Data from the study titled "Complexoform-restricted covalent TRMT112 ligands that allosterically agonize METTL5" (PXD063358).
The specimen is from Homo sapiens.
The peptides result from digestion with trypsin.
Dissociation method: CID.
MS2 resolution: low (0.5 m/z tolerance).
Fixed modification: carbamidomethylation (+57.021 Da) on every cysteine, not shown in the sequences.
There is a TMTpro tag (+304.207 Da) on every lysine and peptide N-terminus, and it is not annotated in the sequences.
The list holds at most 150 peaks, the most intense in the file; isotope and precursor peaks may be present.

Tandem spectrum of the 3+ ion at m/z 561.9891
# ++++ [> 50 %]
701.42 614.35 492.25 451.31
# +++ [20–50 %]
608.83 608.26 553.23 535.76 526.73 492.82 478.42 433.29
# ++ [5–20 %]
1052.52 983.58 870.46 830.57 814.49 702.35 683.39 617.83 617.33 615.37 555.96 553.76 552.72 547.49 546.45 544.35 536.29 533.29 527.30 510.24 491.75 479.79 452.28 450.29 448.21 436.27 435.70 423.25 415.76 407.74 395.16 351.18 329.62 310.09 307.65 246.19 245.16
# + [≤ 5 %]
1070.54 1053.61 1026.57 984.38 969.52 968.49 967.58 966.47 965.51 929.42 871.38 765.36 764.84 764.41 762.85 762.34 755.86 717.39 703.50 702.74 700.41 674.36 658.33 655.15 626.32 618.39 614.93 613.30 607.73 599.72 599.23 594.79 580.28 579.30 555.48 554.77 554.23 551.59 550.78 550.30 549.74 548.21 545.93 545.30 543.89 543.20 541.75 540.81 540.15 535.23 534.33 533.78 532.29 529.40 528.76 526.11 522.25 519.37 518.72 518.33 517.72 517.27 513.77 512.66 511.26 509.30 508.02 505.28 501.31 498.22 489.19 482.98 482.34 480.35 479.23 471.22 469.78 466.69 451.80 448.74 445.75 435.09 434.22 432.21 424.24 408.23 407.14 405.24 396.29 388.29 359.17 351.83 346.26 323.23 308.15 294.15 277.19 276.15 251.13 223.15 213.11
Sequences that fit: {"QQPPDISYK": 0.99}
Modifications: only the fixed ones
Elemental formula: C64[13C]14H124N14[15N]4O22
Calculated mass: 1682.9489 Da
Mass error: -2.0 ppm
Matched intensity: 49%
Source protein: TBC1 domain family member 4 (TBC1D4, O60343)
Position in protein: 945-953
Neutral mass: 1682.945 Da
Order not shown by the fragments: Q2-P3, P4-D5
Identified fragments: 451.31 y(1) +K | 614.35 y(2) +Y | 701.42 y(3) +S | 814.49 y(4) +I | 1026.57 y(6) +PD | 433.29 b(1) +Q | 658.33 b(3) +QP | 870.46 b(5) +PD | 435.70 b(5)++ | 983.58 b(6) +I | 492.25 b(6)++ | 1070.54 b(7) +S | 535.76 b(7)++ | 683.39 y(3)-H2O | 526.73 b(7)-H2O++ | 608.26 b(8)-H2O++ | 533.29 a(2) | 617.33 b(8)++ or y(8)-H2O++ | 555.96 p-H2O+++ | 434.22 b(1) 13C | 702.35 y(3) 13C | 871.38 b(5) 13C | 984.38 b(6) 13C